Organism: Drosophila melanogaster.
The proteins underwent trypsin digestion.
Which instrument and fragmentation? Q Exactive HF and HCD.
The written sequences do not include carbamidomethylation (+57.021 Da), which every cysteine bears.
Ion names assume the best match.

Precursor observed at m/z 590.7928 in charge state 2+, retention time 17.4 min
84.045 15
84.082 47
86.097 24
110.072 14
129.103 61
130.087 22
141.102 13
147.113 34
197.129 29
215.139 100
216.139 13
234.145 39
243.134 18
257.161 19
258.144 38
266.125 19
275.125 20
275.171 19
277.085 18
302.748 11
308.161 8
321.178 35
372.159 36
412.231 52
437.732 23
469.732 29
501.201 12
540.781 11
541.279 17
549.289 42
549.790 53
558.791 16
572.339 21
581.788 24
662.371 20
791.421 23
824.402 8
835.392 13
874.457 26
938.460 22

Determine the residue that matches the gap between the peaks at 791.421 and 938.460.
A residue mass of 147.035, that of methionine (M) with oxidation, matches the observed gap of 147.039.

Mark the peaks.
y1+ 147.11
y2+ 275.17
y3+ 412.23
y4+ 549.29
y5+ 662.37
y6+ 791.42
y7+ 938.46
y7++ 469.73
b2+ 243.13
y1-H2O+ 129.10
y1-NH3+ 130.09
y2-H2O+ 257.16
y2-NH3+ 258.14
y7-CH4SO+ 874.46
y7-CH4SO++ 437.73
b3-H2O+ 372.16
b4-H2O+ 501.20
a2+ 215.14
precursor-CH4SO++ 558.79
precursor-H2O++ 581.79
HQ internal 266.13
HH internal 275.13
M[Oxidation]E internal 277.09
Imm-E-H2O 84.05
Imm-K-NH3 84.08
Imm-L/I 86.10
Imm-H 110.07

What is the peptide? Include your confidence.
EIM[Oxidation]ELHHQK, confident